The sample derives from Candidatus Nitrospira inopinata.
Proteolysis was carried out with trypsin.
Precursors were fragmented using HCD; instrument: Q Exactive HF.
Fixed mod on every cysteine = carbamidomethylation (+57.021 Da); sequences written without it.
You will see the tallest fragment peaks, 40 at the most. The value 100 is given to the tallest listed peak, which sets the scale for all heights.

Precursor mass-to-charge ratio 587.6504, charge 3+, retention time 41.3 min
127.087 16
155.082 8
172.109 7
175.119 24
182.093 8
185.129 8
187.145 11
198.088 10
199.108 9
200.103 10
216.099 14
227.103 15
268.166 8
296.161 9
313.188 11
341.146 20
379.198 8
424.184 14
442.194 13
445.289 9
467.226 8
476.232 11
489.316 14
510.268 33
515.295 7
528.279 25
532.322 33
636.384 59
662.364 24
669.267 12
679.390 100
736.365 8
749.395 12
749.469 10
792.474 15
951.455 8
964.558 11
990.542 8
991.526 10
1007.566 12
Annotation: 172.11 = a2 | 175.12 = y1 | 182.09 = b2-H2O | 185.13 = int. AI | 198.09 = int. TN-H2O | 199.11 = int. PE-CO | 200.10 = b2 | 216.10 = int. TN | 227.10 = int. PE | 296.16 = b3-NH3 | 313.19 = b3 | 341.15 = int. NPE | 442.19 = int. TNPE | 445.29 = y3 | 510.27 = b5-H2O | 515.30 = y4-NH3 | 528.28 = b5 | 532.32 = y4 | 662.36 = y5-NH3 | 679.39 = y5 | 736.37 = b7-H2O | 792.47 = y6 | 951.46 = b9-H2O | 990.54 = y8-NH3 | 1007.57 = y8
Peptide call: QAITNPENTIFSVK[Carbamyl]R
Match confidence: fairly confident
PTMs: carbamylation on K14
Formula: C76H125N23O25
Calculated monoisotopic mass: 1759.9217 Da
Precursor mass error: +4.4 ppm
Backbone bonds with an ion: 9 of 14
Source protein: Chaperone protein DnaK (dnaK, A0A0S4KWA8)
Measured neutral mass: 1759.929 Da
Order taken from the database: Q1-A2, T4-N5, P6-E7, N8-T9, V13-K14